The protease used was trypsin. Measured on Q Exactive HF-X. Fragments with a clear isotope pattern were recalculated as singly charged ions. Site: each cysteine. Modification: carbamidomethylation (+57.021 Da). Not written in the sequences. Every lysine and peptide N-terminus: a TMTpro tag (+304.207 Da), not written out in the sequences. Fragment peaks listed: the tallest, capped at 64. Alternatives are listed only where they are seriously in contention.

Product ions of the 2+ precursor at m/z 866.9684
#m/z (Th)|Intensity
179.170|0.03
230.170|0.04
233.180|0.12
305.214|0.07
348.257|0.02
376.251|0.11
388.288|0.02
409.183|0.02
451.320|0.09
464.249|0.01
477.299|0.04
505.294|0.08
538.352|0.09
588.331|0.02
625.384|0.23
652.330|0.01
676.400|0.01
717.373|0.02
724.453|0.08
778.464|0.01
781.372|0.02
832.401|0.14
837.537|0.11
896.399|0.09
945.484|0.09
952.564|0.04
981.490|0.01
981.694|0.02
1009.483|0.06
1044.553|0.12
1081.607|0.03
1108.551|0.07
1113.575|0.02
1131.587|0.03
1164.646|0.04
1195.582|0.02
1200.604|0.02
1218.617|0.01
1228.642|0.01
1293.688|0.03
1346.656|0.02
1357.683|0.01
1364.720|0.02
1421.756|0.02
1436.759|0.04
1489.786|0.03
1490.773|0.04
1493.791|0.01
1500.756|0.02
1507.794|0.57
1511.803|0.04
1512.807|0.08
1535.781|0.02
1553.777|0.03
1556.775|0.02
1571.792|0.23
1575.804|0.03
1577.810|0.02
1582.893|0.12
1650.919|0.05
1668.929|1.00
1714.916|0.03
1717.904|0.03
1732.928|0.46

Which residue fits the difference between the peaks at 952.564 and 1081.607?
Observed difference: 129.043. Matching residue: glutamate (E). Residue mass: 129.043.

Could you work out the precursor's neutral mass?
Result 1731.922 Da; calc: (m/z − 1.00728) × 2.

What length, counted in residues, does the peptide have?
A total of 10 residues.

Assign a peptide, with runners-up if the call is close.
AEM[+15.9949]EDLVSSK (0.99)

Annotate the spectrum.
parent (1732.93), y3 (625.38), b5-CH4SO (832.40), b7-CH4SO (1044.55), y5 (837.54), b1 (376.25), y1 (451.32), b6-CH4SO (945.48), b5 (896.40), y2 (538.35), b2 (505.29), y4 (724.45), b7 (1108.55), cleaved tag (305.21), b6 (1009.48), y6 (952.56), a2 (477.30), y8-CH4SO (1164.65), y9-CH4SO (1293.69), y7 (1081.61), b8-CH4SO (1131.59), b4-CH4SO (717.37), b3-CH4SO (588.33), a1 (348.26), b4 (781.37), b8 (1195.58), y9 (1357.68), y8 (1228.64), a6 (981.49), b3 (652.33), b9-CH4SO (1218.62)

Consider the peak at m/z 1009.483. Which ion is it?
The peak at m/z 1009.483 is assigned to b6, which represents the first 6 residues (AEMEDL), charge 1+.